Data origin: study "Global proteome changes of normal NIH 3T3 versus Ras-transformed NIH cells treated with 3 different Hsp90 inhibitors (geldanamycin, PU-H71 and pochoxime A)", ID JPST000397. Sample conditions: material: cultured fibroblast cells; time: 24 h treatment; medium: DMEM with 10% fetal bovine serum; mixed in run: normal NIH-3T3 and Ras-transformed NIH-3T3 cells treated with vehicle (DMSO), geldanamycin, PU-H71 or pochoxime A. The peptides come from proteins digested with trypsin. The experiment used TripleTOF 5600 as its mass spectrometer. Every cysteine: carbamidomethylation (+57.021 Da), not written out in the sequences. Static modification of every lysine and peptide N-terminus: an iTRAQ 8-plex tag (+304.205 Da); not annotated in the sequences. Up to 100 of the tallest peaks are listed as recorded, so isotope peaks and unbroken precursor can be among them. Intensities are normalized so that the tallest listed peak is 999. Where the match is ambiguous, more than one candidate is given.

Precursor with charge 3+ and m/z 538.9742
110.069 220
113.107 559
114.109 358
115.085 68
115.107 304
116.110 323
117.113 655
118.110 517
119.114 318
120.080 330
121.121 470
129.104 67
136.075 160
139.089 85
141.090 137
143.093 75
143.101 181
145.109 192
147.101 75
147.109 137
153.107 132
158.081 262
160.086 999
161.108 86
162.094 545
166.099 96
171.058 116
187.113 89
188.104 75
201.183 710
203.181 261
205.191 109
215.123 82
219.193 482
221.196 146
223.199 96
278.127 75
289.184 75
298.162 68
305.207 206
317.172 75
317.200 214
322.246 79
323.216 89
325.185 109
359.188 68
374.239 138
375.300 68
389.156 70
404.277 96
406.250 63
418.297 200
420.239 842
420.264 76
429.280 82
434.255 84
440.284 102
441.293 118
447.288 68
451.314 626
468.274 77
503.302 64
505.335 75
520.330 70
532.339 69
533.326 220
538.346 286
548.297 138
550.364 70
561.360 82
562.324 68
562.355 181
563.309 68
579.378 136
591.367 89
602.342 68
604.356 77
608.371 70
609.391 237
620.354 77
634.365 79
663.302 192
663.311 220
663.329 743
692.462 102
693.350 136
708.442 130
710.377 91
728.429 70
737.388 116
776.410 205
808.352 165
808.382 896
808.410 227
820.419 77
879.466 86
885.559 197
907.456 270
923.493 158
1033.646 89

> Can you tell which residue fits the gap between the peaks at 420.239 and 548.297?
The peaks are 128.058 apart, matching glutamine (Q) with residue mass 128.059.

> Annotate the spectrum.
451.31 y(1); 579.38 y(2); 692.46 y(3); 420.26 y(4) 2+; 420.24 b(1); 548.30 b(2); 663.33 b(3); 776.41 b(4); 923.49 b(5); 562.36 y(2)-NH3; 113.11 reporter ion; 114.11 reporter ion; 115.11 reporter ion; 116.11 reporter ion; 117.11 reporter ion; 118.11 reporter ion; 119.11 reporter ion; 121.12 reporter ion

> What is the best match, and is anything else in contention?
{"DQDIFIQK": 0.90}

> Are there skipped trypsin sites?
No missed cleavages.